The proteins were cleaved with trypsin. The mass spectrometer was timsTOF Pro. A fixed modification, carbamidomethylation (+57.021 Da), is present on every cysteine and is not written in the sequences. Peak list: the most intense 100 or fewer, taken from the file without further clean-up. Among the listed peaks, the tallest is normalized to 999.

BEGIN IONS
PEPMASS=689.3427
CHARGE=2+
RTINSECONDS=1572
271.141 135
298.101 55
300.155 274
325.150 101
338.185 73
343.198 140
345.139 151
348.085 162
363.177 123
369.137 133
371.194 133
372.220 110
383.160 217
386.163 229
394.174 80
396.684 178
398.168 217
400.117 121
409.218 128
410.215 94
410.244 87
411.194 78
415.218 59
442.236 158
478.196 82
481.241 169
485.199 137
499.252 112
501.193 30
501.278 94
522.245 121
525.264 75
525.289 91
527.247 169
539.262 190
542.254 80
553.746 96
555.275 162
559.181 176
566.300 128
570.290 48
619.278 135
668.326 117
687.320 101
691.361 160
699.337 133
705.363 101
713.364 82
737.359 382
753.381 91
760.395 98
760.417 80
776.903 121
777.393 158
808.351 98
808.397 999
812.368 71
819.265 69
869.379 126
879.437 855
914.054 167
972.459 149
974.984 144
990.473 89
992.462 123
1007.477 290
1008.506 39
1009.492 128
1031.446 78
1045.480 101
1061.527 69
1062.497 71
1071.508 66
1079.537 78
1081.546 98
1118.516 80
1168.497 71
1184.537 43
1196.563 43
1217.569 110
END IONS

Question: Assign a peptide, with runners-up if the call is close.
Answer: {"ALDAQAAAQEAYR": "high"}

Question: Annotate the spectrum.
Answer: y7 = 808.397, y8 = 879.437, y6 = 737.359, b3 = 300.155, b5-H2O = 481.241, a4 = 343.198, int(AQA) = 271.141, b4 = 371.194, y3 = 409.218, b5 = 499.252, y9-NH3 = 990.473, y2 = 338.185, b6 = 570.290

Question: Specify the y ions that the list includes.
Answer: y2, y3, y6, y7 and y8.